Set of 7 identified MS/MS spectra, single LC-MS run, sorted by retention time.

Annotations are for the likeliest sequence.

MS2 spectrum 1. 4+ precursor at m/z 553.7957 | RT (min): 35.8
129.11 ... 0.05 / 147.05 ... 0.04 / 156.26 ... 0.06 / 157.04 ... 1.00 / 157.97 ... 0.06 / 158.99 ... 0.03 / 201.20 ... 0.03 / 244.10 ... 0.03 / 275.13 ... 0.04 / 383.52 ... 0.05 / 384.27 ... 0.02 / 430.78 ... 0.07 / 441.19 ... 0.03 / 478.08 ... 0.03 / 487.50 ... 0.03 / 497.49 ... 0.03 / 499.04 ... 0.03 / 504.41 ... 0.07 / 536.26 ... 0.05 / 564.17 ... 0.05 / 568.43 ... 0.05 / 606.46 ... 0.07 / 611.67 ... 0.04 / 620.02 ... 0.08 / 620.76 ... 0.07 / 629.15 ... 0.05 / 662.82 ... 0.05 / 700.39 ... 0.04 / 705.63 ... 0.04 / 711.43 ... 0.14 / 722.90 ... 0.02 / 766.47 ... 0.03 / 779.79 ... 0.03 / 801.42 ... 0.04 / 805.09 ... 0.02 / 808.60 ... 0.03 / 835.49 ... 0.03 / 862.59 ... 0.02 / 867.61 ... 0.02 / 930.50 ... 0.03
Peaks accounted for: 147.05: y1 +K, 244.10: y2 +P, 805.09: y16++, 441.19: b3 +QRR, 129.11: y1-H2O
Proposed sequence: QRRYSDHAGPAIPSVVAYPK
Confidence in the match: 0.90
Also possible: nothing close
Modifications: none | Precursor mass error: -0.5 ppm | Explained intensity: 6% | Protein: MAP/microtubule affinity-regulating kinase 3 (Mark3, Q03141) | Residues: 415-434

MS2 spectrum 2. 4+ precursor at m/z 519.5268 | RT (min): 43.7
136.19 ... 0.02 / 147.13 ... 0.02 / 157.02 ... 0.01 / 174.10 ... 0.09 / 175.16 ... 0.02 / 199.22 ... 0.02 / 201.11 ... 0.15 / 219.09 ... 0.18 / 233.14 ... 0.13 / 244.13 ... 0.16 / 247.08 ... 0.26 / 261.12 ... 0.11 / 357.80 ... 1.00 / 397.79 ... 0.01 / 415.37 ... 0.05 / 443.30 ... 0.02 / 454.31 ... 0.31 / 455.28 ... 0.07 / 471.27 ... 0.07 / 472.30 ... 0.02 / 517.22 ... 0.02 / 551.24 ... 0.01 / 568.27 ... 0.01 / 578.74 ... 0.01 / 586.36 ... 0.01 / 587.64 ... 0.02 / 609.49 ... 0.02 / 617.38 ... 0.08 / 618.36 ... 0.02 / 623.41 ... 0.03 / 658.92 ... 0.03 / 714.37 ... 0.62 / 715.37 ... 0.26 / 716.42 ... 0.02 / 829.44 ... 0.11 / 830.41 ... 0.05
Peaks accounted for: 517.22: y5, 623.41: b11++, 658.92: b12++ +A
Proposed sequence: RVREAQSFISAAIEPESGK
Confidence in the match: 0.90
Also possible: nothing close
Modifications: none | Precursor mass error: -1.3 ppm | Explained intensity: 2% | Protein: Splicing regulatory glutamine/lysine-rich protein 1 (Srek1, Q8BZX4) | Residues: 168-186

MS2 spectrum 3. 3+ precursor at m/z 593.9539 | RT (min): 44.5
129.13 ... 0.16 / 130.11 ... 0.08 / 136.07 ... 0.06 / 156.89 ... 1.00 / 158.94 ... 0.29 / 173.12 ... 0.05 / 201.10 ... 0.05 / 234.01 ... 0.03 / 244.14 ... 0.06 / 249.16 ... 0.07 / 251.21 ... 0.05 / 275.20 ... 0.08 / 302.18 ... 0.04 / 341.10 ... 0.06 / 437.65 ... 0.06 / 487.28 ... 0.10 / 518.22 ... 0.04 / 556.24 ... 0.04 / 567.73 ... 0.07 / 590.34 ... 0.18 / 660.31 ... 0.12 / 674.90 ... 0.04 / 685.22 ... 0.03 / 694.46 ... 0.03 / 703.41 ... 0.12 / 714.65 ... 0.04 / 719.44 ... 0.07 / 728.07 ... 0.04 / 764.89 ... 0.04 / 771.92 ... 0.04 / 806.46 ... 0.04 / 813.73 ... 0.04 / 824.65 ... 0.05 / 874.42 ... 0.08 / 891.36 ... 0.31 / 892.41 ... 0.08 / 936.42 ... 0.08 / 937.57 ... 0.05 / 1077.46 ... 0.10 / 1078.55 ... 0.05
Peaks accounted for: 275.20: y2 +KK, 487.28: y4 +PD, 590.34: y5 +C, 703.41: y6 +I, 719.44: b6, 891.36: b8 +GD, 1077.46: b9 +W, 129.13: y1-H2O, 158.94: imm(W), 892.41: b8 iso1, 1078.55: b9 iso1
Proposed sequence: NFRVSDGDWICPDKK
Confidence in the match: 0.99
Also possible: nothing close
Modifications: none | Precursor mass error: -0.6 ppm | Explained intensity: 38% | Protein: Zinc finger Ran-binding domain-containing protein 2 (Zranb2, Q9R020) | Residues: 5-19

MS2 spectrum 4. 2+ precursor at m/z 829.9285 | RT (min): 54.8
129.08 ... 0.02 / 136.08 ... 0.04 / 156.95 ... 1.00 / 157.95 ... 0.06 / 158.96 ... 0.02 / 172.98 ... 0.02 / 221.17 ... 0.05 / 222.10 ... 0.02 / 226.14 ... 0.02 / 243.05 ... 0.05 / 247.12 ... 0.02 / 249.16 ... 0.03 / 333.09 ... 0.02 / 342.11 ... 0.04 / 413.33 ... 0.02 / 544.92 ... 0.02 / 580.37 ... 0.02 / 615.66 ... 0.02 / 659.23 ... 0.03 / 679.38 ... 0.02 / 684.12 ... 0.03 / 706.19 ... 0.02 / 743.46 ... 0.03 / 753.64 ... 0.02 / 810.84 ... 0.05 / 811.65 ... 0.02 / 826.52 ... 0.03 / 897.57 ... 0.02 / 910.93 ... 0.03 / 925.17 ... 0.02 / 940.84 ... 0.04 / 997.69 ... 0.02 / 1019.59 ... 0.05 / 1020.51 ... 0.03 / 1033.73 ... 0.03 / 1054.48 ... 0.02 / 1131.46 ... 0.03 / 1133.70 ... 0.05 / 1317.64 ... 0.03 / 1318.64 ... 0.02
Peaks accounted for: 333.09: y3 +DAK, 1019.59: y9, 1317.64: y12 +ALN, 659.23: y12++, 243.05: b2 +NQ, 342.11: b3 +V, 413.33: b4 +A, 129.08: y1-H2O, 226.14: b2-NH3, 1020.51: y9 iso1, 1318.64: y12 iso1
Proposed sequence: NQVALNPQNTVFDAK
Confidence in the match: 0.90
Also possible: nothing close
Modifications: none | Precursor mass error: +0.0 ppm | Explained intensity: 16%

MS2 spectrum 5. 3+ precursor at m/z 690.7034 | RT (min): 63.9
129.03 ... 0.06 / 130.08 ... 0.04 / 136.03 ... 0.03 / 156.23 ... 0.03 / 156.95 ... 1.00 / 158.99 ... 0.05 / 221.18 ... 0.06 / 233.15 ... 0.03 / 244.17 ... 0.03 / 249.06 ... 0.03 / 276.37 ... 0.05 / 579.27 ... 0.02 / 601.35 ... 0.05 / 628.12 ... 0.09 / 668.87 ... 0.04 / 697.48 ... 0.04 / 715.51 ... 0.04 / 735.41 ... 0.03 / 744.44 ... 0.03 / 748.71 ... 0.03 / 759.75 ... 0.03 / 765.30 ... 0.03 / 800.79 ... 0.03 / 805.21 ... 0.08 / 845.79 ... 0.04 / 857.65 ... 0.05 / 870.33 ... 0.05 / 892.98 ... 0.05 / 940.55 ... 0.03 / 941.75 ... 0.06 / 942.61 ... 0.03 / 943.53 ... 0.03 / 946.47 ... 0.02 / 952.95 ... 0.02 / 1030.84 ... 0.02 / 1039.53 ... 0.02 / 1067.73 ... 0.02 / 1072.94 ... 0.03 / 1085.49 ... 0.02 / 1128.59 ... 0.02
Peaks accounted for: 244.17: y2 +PK, 697.48: y6, 940.55: y9 +SGV, 1039.53: y10 +V, 800.79: y15++, 857.65: y17++ +GG, 892.98: y18++ +A, 941.75: y19++ +P, 628.12: y19+++, 129.03: y1-H2O, 805.21: b17-H2O++, 158.99: imm(W)
Proposed sequence: TSPAGGTWSSVVSGVPRLSPK
Confidence in the match: 0.99
Also possible: nothing close
Modifications: none | Precursor mass error: -1.1 ppm | Explained intensity: 24% | Protein: Ataxin-2 (Atxn2, O70305) | Residues: 635-655

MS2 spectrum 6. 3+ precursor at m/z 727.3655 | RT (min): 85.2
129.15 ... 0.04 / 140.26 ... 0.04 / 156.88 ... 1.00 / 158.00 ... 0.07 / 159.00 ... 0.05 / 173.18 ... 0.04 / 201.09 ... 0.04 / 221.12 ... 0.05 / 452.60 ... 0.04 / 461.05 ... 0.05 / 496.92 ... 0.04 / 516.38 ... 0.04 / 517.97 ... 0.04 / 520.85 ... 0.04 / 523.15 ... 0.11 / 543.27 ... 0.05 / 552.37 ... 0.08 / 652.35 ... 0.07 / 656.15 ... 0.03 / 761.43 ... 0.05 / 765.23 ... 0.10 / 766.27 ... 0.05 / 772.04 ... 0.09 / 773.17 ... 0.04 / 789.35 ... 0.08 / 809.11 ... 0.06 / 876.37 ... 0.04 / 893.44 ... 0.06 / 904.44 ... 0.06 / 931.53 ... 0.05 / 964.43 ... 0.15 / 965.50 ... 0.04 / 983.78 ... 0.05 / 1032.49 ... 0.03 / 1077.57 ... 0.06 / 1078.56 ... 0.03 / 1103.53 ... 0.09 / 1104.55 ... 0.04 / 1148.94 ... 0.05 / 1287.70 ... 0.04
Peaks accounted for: 523.15: y4, 652.35: y5 +E, 893.44: y7 +QL, 964.43: y8 +A, 1077.57: y9 +L, 201.09: b3++ +MIR, 789.35: b7, 904.44: b8 +D, 1032.49: b9 +Q, 1103.53: b10 +A, 552.37: b10++, 1287.70: b12 +LA, 129.15: y1-H2O, 543.27: b10-H2O++, 761.43: a7, 765.23: y6 or b14++, 965.50: y8 iso1, 1078.56: y9 iso1, 1104.55: b10 iso1
Proposed sequence: MIRGMSIDQALAQLEFNDK
Confidence in the match: 0.99
Also possible: nothing close
Modifications: none | Precursor mass error: -0.9 ppm | Explained intensity: 39% | Protein: Large ribosomal subunit protein uL22m (Mrpl22, Q8BU88) | Residues: 87-105

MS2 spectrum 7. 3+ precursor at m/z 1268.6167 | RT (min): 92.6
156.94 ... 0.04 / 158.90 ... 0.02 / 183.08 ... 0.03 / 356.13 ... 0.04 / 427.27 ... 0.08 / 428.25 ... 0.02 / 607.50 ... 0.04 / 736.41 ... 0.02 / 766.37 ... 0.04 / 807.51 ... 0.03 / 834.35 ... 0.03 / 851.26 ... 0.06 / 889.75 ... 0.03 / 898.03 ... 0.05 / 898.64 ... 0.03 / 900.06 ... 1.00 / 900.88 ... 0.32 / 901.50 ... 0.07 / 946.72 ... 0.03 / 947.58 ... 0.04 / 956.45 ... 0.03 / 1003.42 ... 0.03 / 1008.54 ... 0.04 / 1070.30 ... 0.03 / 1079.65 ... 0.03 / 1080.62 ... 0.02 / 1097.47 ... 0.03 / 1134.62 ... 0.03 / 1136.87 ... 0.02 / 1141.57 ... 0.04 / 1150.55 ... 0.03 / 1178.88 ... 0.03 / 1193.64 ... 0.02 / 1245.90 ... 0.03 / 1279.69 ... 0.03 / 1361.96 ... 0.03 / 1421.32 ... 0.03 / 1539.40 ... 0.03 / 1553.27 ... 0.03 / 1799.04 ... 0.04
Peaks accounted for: 607.50: y5, 736.41: y6 +E, 807.51: y7 +A, 1799.04: y16, 900.06: y16++, 956.45: y17++ +I, 356.13: b3 +KQV, 427.27: b4 +A, 766.37: b7 +PLE, 1008.54: b10 +NGA, 1079.65: b11 +A, 1150.55: b12 +A, 1279.69: b13 +E, 898.64: b17++, 1003.42: b19++ +PI, 428.25: b4 iso1, 1080.62: b11 iso1
Proposed sequence: KQVAPLENGAAAEEEEEPIPPMSSYCLLAESPYIK
Confidence in the match: 0.90
Also possible: nothing close
Modifications: none | Precursor mass error: -1.0 ppm | Explained intensity: 59% | Protein: AP-3 complex subunit delta-1 (Ap3d1, O54774) | Residues: 944-978

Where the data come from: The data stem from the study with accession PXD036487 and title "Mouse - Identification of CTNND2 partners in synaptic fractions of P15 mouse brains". The biological material was derived from Mus musculus. The study seeks binding partners of the synaptic protein CTNND2 (delta-catenin) in developing synapses. Synaptic membrane fractions from postnatal day 15 mouse brains were immunoprecipitated with an anti-CTNND2 antibody or control rabbit IgG, and the bound proteins were identified by LC-MS/MS. Recorded for this sample: strain: Swiss; material: brain synaptic membrane fraction; time: postnatal day 15. Proteins were cut into peptides with trypsin. Which instrument and fragmentation? Orbitrap Fusion and HCD. The fragment scans are low resolution (about ±0.5 m/z).